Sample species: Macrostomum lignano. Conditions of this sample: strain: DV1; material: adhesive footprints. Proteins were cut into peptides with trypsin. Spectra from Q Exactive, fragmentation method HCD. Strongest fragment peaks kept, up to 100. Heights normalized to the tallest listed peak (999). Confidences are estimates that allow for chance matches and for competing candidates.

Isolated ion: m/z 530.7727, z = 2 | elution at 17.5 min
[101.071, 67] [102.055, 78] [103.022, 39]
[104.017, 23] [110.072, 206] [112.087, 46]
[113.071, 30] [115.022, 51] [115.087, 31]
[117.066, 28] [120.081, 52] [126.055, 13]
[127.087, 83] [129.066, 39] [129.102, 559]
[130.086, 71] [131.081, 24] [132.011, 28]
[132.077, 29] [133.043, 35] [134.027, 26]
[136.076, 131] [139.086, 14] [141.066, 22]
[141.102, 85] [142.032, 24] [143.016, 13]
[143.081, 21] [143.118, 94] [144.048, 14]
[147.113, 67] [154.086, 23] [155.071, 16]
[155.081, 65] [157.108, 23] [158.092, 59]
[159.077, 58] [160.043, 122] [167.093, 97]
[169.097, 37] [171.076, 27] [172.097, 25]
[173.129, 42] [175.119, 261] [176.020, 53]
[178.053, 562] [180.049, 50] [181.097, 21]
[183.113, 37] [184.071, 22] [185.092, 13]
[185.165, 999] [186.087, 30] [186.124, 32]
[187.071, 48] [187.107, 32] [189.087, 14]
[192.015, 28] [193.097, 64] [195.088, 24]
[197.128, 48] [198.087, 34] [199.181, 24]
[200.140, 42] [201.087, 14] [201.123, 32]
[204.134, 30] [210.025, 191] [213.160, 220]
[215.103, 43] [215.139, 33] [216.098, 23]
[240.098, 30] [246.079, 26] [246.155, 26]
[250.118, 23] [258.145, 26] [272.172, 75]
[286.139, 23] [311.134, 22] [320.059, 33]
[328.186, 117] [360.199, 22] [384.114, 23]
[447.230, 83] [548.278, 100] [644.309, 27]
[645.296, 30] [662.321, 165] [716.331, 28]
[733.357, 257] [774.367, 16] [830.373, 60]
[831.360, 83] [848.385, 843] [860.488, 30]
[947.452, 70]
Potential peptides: {"LVDANTSNAR": "very high, 99%"}
Chemical formula: C42H73N15O17
Calculated monoisotopic mass: 1059.5309 Da
Precursor error: -0.0 ppm
Share of listed intensity explained: 49%
Bonds covered: 9 of 9
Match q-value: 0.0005
Observed mass: 1059.531 Da
Order not shown by the fragments: none
Peak annotations: 185.17 is a2; 848.39 is y8; 175.12 is y1; 733.36 is y7; 213.16 is b2; 662.32 is y6; 328.19 is b3; 548.28 is y5; 447.23 is y4; 831.36 is y8-NH3; 947.45 is y9; 830.37 is y8-H2O; 158.09 is y1-NH3; 159.08 is internal-DA-CO; 187.07 is internal-DA; 112.09 is immonium R-NH3; 215.10 is internal-VD; 198.09 is internal-NT-H2O; 187.11 is internal-VD-CO; 645.30 is y6-NH3; 186.09 is internal-AN; 716.33 is y7-NH3; 171.08 is internal-TS-H2O; 644.31 is y6-H2O; 246.16 is y2; 157.11 is y1-H2O; 286.14 is internal-VDA; 216.10 is internal-NT; 360.20 is y3; 189.09 is internal-TS